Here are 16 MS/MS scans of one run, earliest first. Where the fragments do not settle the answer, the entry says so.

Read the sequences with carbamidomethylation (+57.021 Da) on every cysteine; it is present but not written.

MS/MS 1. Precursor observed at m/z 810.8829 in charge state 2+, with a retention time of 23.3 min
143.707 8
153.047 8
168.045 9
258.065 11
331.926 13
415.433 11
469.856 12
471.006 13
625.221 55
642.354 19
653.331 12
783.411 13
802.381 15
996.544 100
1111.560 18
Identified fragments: 642.354 y5 | 996.544 y8 | 1111.560 y9 | 653.331 y11 2+ | 625.221 b6 | 802.381 prec-NH3 2+
Best hit: GEEGHDPKEPEQLR (90%)
Elemental formula: C67H105N21O26
Calculated monoisotopic mass: 1619.7540 Da

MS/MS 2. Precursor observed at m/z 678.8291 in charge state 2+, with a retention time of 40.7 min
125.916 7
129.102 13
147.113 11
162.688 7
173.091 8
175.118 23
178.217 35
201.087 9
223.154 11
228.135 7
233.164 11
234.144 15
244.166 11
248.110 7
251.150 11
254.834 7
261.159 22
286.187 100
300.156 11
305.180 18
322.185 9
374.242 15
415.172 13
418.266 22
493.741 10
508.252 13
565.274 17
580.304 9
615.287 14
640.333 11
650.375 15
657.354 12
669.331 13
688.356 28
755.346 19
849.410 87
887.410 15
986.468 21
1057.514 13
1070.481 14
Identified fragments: 175.118 y1 | 849.410 y7 | 986.468 y8 | 493.741 y8 2+ | 1057.514 y9 | 300.156 b3 | 508.252 b5
Best hit: DALAHPYLDEGR (90%)
Elemental formula: C59H89N17O20
Calculated monoisotopic mass: 1355.6470 Da

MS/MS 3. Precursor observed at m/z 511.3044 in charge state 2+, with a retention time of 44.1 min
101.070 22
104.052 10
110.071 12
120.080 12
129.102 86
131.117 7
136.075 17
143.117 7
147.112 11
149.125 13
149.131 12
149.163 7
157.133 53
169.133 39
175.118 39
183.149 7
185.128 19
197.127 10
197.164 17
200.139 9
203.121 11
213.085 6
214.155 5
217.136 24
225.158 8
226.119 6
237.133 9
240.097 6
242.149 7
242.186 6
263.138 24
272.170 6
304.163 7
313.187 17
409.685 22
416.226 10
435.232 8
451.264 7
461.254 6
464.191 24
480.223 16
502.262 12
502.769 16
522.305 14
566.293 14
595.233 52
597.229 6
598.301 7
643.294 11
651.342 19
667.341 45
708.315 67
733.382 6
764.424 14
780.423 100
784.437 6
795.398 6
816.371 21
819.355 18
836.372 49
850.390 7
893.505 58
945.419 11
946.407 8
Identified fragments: 175.118 y1 | 566.293 y4 | 667.341 y5 | 780.423 y6 | 893.505 y7 | 242.186 b2 | 225.158 b2-NH3 | 136.075 immonium Y
Best hit: KLLTYLDR (99%)
Elemental formula: C47H80N12O13
Calculated monoisotopic mass: 1020.5968 Da
Another precursor seems to contribute: ALQIMCER, charge 2, m/z 510.75; its peaks: 185.128 b2 | 304.163 y2 | 313.187 b3 | 464.191 y3 | 595.233 y4 | 708.315 y5 | 836.372 y6

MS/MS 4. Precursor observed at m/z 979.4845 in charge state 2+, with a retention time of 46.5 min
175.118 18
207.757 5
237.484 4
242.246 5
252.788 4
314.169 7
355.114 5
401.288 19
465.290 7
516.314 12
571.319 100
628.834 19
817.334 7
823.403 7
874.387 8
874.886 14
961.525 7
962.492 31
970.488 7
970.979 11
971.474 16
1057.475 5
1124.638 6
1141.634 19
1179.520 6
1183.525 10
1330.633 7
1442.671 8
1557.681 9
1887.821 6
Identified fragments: 175.118 y1 | 401.288 y3 | 516.314 y4 | 1141.634 y9 | 571.319 y9 2+ | 628.834 y10 2+ | 314.169 b3 | 817.334 b7 | 1442.671 b12 | 1557.681 b13 | 970.488 prec-H2O 2+ | 970.979 prec-NH3 2+ | 971.474 prec-NH3 2+ 13C
Best hit: IAELCDDPKERDDILR (90%)
Elemental formula: C81H136N24O30S
Calculated monoisotopic mass: 1956.9575 Da

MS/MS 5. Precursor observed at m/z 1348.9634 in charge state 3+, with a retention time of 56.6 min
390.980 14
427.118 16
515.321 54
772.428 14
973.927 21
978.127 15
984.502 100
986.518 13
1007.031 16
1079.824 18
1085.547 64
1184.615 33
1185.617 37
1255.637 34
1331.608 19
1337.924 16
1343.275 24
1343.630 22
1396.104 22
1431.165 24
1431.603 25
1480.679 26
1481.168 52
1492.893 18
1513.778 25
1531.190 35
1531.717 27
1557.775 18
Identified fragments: 515.321 y5 | 772.428 y7 | 984.502 y9 | 1085.547 y10 | 1184.615 y11 | 1255.637 y12 | 1557.775 y15 | 1007.031 y20 2+ | 1331.608 b25 2+ | 1431.165 b27 2+ | 1480.679 b28 2+ | 1531.190 b29 2+ | 1343.275 prec-NH3 3+ | 1185.617 y11 13C
Best hit: KHEEVSQFKEEGDASEDSPLSSASSQAVTPDEQPTLGK (60%) or something else (40%)

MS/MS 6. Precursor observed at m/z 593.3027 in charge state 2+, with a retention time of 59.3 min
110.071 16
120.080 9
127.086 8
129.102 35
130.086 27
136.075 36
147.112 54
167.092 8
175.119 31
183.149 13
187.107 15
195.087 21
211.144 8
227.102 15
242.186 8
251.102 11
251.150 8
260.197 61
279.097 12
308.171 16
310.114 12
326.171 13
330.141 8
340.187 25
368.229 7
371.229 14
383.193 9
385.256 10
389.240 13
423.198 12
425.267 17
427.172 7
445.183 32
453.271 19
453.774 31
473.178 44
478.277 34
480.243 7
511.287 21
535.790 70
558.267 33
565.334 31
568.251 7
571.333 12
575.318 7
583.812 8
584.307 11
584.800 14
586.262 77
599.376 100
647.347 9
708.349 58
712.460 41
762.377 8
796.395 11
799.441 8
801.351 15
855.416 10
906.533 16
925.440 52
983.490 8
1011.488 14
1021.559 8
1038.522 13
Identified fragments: 175.119 y1 | 385.256 y3 | 571.333 y4 | 799.441 y6 | 478.277 y7 2+ | 535.790 y8 2+ | 801.351 b6 | 1011.488 b8 | 368.229 y3-NH3 | 983.490 a8
Best hit: DDREVWPLR (99%)
Elemental formula: C52H80N16O16
Calculated monoisotopic mass: 1184.5938 Da
Another precursor seems to contribute: YDGHLPIEIK, charge 2, m/z 592.82; its peaks: 147.112 y1 | 260.197 y2 | 279.097 b2 | 389.240 y3 | 473.178 b4 | 586.262 b5 | 599.376 y5 | 712.460 y6 | 796.395 b7 | 906.533 y8 | 925.440 b8 | 1021.559 y9 | 1038.522 b9

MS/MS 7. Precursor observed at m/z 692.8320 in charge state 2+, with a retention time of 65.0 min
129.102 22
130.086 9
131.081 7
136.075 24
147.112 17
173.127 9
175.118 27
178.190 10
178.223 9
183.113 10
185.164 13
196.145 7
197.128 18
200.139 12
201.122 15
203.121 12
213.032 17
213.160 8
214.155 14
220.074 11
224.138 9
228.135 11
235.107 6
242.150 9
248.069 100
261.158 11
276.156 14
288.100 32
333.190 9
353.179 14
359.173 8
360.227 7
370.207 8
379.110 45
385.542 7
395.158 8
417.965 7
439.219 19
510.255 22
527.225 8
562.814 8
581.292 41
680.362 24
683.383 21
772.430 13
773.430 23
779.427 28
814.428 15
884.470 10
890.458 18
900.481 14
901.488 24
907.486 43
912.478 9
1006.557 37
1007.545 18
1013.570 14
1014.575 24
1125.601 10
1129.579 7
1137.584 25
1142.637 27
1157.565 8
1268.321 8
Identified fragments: 147.112 y1 | 276.156 y2 | 439.219 y3 | 510.255 y4 | 581.292 y5 | 680.362 y6 | 779.427 y7 | 907.486 y8 | 1006.557 y9 | 1137.584 y10 | 248.069 b2 | 379.110 b3 | 129.102 y1-H2O | 130.086 y1-NH3 | 890.458 y8-NH3 | 220.074 a2 | 200.139 internal VQ-CO | 228.135 internal VQ | 235.107 internal AY | 242.150 internal VAA | 359.173 internal MVQ | 136.075 immonium Y
Best hit: SCMVQVVAAYEK (99%)
Elemental formula: C59H97N15O19S2
Calculated monoisotopic mass: 1383.6527 Da

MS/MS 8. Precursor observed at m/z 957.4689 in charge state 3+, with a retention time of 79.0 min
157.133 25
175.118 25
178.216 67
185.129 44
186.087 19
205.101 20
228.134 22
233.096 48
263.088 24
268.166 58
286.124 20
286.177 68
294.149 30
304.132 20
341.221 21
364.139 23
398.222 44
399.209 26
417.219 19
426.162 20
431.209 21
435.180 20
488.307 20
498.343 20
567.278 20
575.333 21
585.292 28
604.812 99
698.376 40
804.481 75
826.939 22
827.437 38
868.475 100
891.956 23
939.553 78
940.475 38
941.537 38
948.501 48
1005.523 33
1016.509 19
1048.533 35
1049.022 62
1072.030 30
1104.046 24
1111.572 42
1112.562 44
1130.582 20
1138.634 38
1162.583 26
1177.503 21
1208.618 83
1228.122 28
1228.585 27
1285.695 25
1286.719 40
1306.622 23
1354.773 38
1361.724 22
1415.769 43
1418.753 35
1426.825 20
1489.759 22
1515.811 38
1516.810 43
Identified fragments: 294.149 y2 | 431.209 y3 | 868.475 y7 | 1005.523 y8 | 1361.724 y12 | 1418.753 y13 | 1048.533 y19 2+ | 1112.562 y20 2+ | 185.129 b2 | 286.177 b3 | 417.219 b4 | 804.481 y7-CH4SO | 941.537 y8-CH4SO | 1286.719 y11-H2O | 1104.046 y20-NH3 2+ | 268.166 b3-H2O | 399.209 b4-H2O | 157.133 a2 | 186.087 internal AGG | 286.124 internal ATM-H2O | 304.132 internal ATM | 341.221 internal LNL | 364.139 internal TMM | 575.333 internal PLNLH
Best hit: LATMMVQGQEYEAGGSVIHPLNLHM[+15.9949]K (90%)
Elemental formula: C124H200N34O38S3
Calculated monoisotopic mass: 2869.3925 Da

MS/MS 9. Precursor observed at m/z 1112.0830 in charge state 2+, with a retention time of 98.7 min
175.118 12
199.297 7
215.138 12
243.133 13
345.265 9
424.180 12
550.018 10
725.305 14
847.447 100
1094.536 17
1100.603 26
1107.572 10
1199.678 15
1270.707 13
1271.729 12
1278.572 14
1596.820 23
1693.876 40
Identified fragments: 175.118 y1 | 1100.603 y9 | 1199.678 y10 | 1270.707 y11 | 1596.820 y14 | 1693.876 y15 | 847.447 y15 2+ | 243.133 b2 | 215.138 a2 | 424.180 internal PPND
Best hit: EILSSPPNDAVGELEQQLKR (90%)
Elemental formula: C95H159N27O34
Calculated monoisotopic mass: 2222.1543 Da

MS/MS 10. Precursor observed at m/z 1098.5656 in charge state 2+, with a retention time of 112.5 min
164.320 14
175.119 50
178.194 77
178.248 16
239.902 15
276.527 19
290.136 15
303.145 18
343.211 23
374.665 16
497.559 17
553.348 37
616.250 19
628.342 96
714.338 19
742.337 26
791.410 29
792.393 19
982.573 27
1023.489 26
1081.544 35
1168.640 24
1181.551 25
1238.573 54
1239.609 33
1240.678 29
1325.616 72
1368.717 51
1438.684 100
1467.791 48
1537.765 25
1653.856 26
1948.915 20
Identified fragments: 175.119 y1 | 343.211 y3 | 553.348 y5 | 982.573 y9 | 1168.640 y10 | 1368.717 y12 | 1467.791 y13 | 1653.856 y14 | 1325.616 b11-H2O | 616.250 internal PSNMW
Best hit: IPSNMWVEAWETAKPIPAR (90%)
Elemental formula: C101H154N26O27S
Calculated monoisotopic mass: 2195.1197 Da

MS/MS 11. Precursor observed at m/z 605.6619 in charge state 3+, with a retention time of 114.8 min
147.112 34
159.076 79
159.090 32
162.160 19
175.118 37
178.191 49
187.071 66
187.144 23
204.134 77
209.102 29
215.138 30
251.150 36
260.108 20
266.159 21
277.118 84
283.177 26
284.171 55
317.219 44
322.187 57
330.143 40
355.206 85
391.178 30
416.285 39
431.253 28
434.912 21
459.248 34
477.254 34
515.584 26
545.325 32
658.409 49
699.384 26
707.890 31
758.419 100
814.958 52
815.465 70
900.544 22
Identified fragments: 147.112 y1 | 204.134 y2 | 317.219 y3 | 416.285 y4 | 545.325 y5 | 658.409 y6 | 900.544 y8 | 707.890 y12 2+ | 758.419 y13 2+ | 814.958 y14 2+ | 187.071 b2 | 699.384 y12-NH3 2+ | 159.076 a2 | 187.144 internal LT-CO | 215.138 internal LT | 815.465 y14 2+ 13C
Best hit: GELTQEEKELLEVIGK (99%)
Elemental formula: C79H135N19O29
Calculated monoisotopic mass: 1813.9673 Da

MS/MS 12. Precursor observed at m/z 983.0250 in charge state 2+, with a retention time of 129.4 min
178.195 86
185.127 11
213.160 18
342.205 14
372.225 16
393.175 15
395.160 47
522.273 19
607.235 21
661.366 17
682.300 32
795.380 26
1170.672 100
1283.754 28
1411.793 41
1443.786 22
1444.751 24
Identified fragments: 1170.672 y10 | 1283.754 y11 | 1443.786 y12 | 185.127 b2 | 682.300 b6 | 795.380 b7
Best hit: IAAEHCIPLLTSLLEER (90%)
Elemental formula: C86H145N23O27S
Calculated monoisotopic mass: 1964.0401 Da

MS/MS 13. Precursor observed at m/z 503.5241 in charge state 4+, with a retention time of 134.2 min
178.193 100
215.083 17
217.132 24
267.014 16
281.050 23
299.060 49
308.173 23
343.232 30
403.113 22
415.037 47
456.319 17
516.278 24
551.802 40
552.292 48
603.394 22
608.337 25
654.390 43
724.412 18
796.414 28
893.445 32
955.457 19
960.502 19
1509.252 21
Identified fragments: 654.390 y6 | 516.278 y9 2+ | 551.802 y10 2+ | 608.337 y11 2+ | 552.292 b5 | 796.414 b7 | 217.132 a2 | 308.173 internal HGI
Best hit: FPHGIPFLADYVHSLGLK (90%)
Elemental formula: C98H143N23O23
Calculated monoisotopic mass: 2010.0727 Da

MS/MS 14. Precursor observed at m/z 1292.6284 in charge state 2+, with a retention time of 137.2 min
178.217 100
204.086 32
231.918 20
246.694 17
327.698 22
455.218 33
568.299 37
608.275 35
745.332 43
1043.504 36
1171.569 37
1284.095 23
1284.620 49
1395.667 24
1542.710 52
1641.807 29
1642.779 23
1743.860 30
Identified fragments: 608.275 y6 | 745.332 y7 | 1043.504 y10 | 1284.620 y12 | 1542.710 y14 | 1641.807 y15 | 1171.569 b10 | 1395.667 y13-H2O | 455.218 b4-H2O | 568.299 b5-H2O | 1284.095 prec-NH3 2+
Best hit: ELETLQQTVEELQAQVHSMDGAK (90%)
Elemental formula: C108H178N30O41S
Calculated monoisotopic mass: 2583.2486 Da

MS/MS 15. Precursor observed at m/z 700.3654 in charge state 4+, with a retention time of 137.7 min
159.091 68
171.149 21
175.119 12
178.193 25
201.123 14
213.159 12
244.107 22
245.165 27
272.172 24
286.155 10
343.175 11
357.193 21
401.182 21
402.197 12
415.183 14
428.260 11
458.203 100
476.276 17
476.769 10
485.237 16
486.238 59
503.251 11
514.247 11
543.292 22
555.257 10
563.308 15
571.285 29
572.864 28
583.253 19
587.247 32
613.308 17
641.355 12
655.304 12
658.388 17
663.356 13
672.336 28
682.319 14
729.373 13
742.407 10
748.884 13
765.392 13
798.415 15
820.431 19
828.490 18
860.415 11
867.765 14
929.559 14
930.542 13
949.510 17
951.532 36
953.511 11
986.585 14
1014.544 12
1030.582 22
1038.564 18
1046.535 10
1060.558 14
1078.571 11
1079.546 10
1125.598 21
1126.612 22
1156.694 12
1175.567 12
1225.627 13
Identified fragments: 175.119 y1 | 272.172 y2 | 765.392 y6 | 949.510 y8 | 1078.571 y9 | 1225.627 y10 | 613.308 y10 2+ | 820.431 b8 | 1046.535 b10 | 1175.567 b11 | 1060.558 y9-H2O | 729.373 b14-NH3 2+ | 171.149 a2
Best hit: VVEIAHGNPEEVTVVFEALHNLEPR (90%)
Elemental formula: C125H196N34O39
Calculated monoisotopic mass: 2797.4399 Da

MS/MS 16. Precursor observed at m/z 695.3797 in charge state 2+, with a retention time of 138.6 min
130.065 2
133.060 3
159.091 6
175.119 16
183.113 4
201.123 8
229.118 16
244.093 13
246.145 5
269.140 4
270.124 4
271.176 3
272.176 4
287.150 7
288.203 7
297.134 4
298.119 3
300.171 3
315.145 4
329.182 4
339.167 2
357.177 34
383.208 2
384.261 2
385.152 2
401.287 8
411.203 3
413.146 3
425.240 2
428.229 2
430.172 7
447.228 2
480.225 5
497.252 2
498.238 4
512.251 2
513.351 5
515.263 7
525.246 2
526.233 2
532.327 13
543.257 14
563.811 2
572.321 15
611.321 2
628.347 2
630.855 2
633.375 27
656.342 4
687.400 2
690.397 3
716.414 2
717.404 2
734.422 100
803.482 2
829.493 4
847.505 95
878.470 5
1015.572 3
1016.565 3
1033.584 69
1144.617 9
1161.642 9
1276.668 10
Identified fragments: 175.119 y1 | 288.203 y2 | 401.287 y3 | 532.327 y4 | 633.375 y5 | 734.422 y6 | 847.505 y7 | 1033.584 y8 | 1161.642 y9 | 1276.668 y10 | 229.118 b2 | 357.177 b3 | 543.257 b4 | 656.342 b5 | 271.176 y2-NH3 | 384.261 y3-NH3 | 716.414 y6-H2O | 829.493 y7-H2O | 1015.572 y8-H2O | 1016.565 y8-NH3 | 1144.617 y9-NH3 | 572.321 y9-H2O 2+ | 339.167 b3-H2O | 525.246 b4-H2O | 526.233 b4-NH3 | 201.123 a2 | 329.182 a3 | 515.263 a4 | 628.347 a5 | 244.093 internal DQ | 272.176 internal WL-CO | 287.150 internal QW-CO | 300.171 internal WL | 315.145 internal QW | 428.229 internal QWL | 430.172 internal DQW | 447.228 internal LTTM | 159.091 immonium W
Best hit: LDQWLTTMLLR (99%)
Elemental formula: C63H104N16O17S
Calculated monoisotopic mass: 1388.7486 Da

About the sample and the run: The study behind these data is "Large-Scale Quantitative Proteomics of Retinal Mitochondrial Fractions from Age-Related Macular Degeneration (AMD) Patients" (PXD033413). The sample comes from Homo sapiens. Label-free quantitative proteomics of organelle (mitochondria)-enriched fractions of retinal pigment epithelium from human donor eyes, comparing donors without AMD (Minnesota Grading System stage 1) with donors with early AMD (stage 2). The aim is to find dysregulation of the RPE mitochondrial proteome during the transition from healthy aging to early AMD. Sample details: material: retinal pigment epithelium, organelle-enriched fraction; clinical group: early AMD (Minnesota Grading System stage 2). The digest was prepared with trypsin. Tandem mass spectra were obtained on Orbitrap Fusion Lumos.